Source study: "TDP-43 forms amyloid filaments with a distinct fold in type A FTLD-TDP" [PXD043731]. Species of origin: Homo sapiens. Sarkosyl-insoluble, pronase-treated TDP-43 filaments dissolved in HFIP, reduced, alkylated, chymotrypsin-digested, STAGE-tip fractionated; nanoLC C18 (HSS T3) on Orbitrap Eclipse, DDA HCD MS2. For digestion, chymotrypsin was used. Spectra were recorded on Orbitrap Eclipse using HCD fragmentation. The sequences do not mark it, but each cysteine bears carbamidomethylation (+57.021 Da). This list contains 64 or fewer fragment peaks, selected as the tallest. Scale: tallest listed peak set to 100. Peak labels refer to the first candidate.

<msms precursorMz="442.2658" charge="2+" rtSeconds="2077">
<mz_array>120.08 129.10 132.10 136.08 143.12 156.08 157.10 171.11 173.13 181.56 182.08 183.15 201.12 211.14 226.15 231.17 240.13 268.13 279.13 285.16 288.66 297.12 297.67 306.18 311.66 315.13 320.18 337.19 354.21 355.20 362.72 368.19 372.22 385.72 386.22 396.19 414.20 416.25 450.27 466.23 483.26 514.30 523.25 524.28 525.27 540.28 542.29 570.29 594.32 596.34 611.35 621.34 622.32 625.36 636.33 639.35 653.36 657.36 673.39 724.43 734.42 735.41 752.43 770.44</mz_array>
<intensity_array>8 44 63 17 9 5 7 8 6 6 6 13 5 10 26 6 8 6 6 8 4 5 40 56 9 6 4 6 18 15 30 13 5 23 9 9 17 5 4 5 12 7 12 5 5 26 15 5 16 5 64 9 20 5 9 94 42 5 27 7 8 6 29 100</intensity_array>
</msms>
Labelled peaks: 132.10 -> y1 +L; 231.17 -> y2 +V; 416.25 -> y4 +QG; 673.39 -> y6 +KE; 770.44 -> y7 +P; 385.72 -> y7^2; 211.14 -> b2 +IP; 596.34 -> b5 +KEQ; 653.36 -> b6 +G; 752.43 -> b7 +V; 450.27 -> b4-H2O; 636.33 -> b6-NH3; 734.42 -> b7-H2O; 735.41 -> b7-NH3; 183.15 -> a2; 625.36 -> a6; 724.43 -> a7; 285.16 -> QGV internal; 297.12 -> EQG-H2O internal; 315.13 -> EQG internal; 337.19 -> PKE-H2O internal; 355.20 -> PKE internal; 414.20 -> EQGV internal; 483.26 -> PKEQ internal; 540.28 -> PKEQG internal; 639.35 -> PKEQGV internal
Candidates, best first:
  IPKEQGVL 99%
PTMs: none | Elemental formula: C40H70N10O12 | Precursor error: -0.5 ppm | Explained intensity: 51% | Cleavages seen: 6 of 7 | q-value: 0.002 | Observed mass: 882.517 Da | Peptide ends: one end was not made by the enzyme | Order not fixed by the main ion series: K3-E4